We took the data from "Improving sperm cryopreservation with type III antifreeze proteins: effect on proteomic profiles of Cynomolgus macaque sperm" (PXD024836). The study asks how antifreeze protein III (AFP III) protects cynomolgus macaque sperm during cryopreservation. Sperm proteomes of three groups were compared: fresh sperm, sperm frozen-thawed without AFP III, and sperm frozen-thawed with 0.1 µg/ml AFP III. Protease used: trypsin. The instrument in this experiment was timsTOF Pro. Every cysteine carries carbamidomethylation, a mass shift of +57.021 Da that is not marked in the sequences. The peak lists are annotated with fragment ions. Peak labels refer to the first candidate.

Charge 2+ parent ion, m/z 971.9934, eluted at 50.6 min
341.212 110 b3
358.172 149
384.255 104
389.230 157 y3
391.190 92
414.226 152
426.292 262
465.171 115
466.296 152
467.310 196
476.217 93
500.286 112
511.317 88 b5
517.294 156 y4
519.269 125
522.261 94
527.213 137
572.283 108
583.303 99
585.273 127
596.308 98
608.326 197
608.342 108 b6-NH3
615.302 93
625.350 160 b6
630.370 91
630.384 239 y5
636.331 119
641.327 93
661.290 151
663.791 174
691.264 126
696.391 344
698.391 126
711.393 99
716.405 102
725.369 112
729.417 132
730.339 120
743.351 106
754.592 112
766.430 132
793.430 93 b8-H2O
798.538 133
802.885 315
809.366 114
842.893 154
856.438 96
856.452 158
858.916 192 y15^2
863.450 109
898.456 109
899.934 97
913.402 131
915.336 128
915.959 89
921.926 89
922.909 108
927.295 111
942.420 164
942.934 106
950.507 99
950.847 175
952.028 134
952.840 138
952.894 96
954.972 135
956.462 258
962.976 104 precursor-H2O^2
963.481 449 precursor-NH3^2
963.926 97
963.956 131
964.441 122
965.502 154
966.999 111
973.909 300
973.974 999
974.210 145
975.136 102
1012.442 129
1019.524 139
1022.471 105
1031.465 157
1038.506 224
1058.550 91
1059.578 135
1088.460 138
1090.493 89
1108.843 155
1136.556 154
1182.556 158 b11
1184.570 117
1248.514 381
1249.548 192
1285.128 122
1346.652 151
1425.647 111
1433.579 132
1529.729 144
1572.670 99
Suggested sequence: ILNLGNEGNQEMLQEIK, probable
Modified residues: none | Monoisotopic mass: 1941.9830 Da | Precursor mass error: -5.5 ppm | Backbone bonds with an ion: 8 of 16 | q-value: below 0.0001 | Neutral mass: 1941.972 Da | Order taken from the database: L4-G5, E7-E11, E15-K17